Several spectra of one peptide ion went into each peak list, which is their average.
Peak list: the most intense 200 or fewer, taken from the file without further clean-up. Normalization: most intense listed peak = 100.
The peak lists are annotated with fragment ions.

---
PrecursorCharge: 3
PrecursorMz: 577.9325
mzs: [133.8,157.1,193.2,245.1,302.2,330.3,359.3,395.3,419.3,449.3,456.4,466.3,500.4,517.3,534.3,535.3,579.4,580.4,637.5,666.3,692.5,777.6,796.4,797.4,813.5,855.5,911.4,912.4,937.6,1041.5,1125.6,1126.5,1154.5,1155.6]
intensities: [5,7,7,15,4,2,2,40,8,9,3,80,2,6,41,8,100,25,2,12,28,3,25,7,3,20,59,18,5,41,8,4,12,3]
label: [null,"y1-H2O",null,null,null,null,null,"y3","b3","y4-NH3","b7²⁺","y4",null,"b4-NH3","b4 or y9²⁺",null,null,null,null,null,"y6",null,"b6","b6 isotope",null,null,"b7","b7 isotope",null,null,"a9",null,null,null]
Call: RFDDMMDEIIAGYR, 99%
Modified residues: none | Calculated mass: 1730.7756 Da | Explained intensity: 55% | Order not shown by the fragments: R1-D3, D4-M6, G12-R14

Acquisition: Species sampled: Zea mays. The experiment used HCD for fragmentation. Fragments were measured at unit resolution, so match them within 0.5 m/z.